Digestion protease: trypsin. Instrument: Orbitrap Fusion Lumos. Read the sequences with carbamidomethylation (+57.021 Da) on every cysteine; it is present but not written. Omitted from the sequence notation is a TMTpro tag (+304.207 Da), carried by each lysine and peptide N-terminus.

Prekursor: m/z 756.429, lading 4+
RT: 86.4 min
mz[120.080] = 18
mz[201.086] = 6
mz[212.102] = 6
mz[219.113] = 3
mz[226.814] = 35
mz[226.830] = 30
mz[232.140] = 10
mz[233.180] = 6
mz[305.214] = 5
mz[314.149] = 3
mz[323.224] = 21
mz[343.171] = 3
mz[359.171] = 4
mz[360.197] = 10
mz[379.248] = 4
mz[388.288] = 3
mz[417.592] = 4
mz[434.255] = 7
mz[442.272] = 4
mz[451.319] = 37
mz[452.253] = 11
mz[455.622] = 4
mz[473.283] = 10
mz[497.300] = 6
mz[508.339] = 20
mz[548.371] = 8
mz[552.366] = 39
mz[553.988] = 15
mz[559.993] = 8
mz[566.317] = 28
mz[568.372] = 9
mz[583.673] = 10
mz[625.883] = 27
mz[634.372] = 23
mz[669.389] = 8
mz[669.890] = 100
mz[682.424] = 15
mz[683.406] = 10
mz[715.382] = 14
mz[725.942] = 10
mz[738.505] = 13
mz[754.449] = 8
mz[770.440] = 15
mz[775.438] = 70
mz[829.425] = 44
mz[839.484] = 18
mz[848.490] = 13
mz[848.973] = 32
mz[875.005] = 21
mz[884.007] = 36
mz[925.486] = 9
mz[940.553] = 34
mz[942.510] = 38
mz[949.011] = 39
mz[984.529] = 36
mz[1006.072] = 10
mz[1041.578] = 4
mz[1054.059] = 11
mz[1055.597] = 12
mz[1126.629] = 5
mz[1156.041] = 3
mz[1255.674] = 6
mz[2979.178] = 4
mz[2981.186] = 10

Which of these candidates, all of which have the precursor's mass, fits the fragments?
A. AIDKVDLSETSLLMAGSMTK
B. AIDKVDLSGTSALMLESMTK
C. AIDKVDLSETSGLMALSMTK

The answer is B. Matches (b and y ions) = 8 for A, 13 for B and 9 for C.

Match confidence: 99%
Assignments:
305.214	cleaved tag
451.319	y1+
552.366	y2+
568.372	b5++
625.883	b6++
682.424	b7++
683.406	y3+
725.942	b8++
754.449	b9++
770.440	y4+
839.484	b11-H2O++
848.490	b11++
875.005	b12-H2O++
884.007	b12++
940.553	b13++
1006.072	b14++